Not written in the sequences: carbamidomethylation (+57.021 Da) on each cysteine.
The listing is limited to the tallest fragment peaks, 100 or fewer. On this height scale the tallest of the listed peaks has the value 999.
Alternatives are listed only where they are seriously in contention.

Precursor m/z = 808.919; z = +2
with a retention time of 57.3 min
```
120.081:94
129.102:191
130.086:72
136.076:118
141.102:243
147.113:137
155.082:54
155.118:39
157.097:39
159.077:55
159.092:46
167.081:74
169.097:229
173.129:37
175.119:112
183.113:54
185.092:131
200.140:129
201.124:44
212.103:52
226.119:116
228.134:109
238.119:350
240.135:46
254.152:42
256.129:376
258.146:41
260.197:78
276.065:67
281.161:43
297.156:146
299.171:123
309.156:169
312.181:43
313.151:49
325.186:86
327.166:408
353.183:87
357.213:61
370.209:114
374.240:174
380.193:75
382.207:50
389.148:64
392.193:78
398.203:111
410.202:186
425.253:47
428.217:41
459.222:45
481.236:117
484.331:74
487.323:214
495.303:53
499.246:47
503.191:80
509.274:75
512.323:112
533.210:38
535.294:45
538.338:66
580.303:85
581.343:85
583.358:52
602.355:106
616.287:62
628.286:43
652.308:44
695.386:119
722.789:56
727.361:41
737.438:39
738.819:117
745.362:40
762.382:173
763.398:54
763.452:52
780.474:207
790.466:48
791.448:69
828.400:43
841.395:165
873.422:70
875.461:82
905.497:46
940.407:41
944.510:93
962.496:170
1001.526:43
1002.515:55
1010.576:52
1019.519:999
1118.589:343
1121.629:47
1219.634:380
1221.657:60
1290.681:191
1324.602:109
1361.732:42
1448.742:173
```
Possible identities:
1) APSAATVGSICDLNLK, probability 99%
Elemental formula: C68H117N19O24S | Matched intensity: 62% | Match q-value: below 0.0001 | Residues whose order the peaks leave open: A1-P2
Ion assignments:
* 129.102 = y1-H2O
* 130.086 = y1-NH3
* 141.102 = a2
* 147.113 = y1
* 157.097 = int VG
* 159.077 = int SA
* 167.081 = int PS-H2O
* 169.097 = b2
* 173.129 = int TV-CO
* 183.113 = int TV-H2O
* 185.092 = int PS
* 201.124 = int TV
* 228.134 = a3
* 238.119 = b3-H2O
* 240.135 = int TVG-H2O
* 256.129 = b3
* 258.146 = int TVG
* 260.197 = y2
* 276.065 = int CD
* 299.171 = a4
* 309.156 = b4-H2O
* 327.166 = b4
* 357.213 = y3-NH3
* 370.209 = a5
* 374.240 = y3
* 380.193 = b5-H2O
* 389.148 = int ICD
* 398.203 = b5
* 428.217 = int PSAAT
* 481.236 = b6-H2O
* 487.323 = y4
* 499.246 = b6
* 503.191 = int CDLN
* 602.355 = y5
* 745.362 = y6-NH3
* 762.382 = y6
* 875.461 = y7
* 962.496 = y8
* 1019.519 = y9
* 1118.589 = y10
* 1219.634 = y11
* 1290.681 = y12
* 1448.742 = y14

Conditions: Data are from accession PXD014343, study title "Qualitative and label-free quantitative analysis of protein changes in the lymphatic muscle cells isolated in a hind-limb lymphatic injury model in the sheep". Source organism: Ovis aries. The sample: material: primary lymphatic muscle cells (cultured); medium: DMEM high glucose with 10% fetal bovine serum; pooling: cells pooled from three sheep by leg of origin. The peptides result from digestion with trypsin. The peptides were measured on Q Exactive.